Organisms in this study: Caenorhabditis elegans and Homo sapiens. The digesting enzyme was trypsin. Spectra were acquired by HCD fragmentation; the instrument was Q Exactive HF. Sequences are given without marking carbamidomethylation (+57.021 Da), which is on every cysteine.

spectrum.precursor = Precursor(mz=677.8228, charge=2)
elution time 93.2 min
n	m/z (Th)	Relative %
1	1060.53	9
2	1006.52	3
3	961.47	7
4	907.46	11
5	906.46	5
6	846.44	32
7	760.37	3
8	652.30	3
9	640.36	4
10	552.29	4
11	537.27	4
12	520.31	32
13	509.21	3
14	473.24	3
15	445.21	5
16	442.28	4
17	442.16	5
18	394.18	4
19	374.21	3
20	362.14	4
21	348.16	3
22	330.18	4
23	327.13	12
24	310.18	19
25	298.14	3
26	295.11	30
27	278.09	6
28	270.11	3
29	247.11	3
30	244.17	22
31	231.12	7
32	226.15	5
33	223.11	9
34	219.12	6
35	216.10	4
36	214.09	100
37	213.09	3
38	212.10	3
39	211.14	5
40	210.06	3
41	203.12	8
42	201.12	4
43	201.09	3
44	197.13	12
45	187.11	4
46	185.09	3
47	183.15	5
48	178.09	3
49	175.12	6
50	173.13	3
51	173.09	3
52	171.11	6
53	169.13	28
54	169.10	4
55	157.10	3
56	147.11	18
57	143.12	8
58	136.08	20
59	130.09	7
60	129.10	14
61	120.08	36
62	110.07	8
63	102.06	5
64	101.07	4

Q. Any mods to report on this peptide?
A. Yes, the peptide carries oxidation on M2.

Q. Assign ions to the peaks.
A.
147.11 y1 +K
310.18 y2 +Y
520.31 y4 +PI
846.44 y7 +PND
961.47 y8 +D
1060.53 y9 +V
295.11 b2 +FM(+15.99)
394.18 b3 +V
509.21 b4 +D
129.10 y1-H2O
130.09 y1-NH3
330.18 b3-CH4SO
445.21 b4-CH4SO
327.13 internal DPN
362.14 internal M(+15.99)VD
374.21 internal PIY
442.16 internal DPND
537.27 internal PNDPI
120.08 immonium F
136.08 immonium Y

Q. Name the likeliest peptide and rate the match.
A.
* FM(+15.99)VDPNDPIYK, secure, 99%

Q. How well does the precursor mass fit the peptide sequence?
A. Theoretical m/z 677.8210; mass error +2.6 ppm.

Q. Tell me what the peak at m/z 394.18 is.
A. That's b3 at m/z 394.18, in other words the first 3 residues (FMV), charge 1+.

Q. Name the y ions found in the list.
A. y1, y2, y4, y7, y8 and y9.

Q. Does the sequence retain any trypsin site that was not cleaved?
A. Zero missed sites.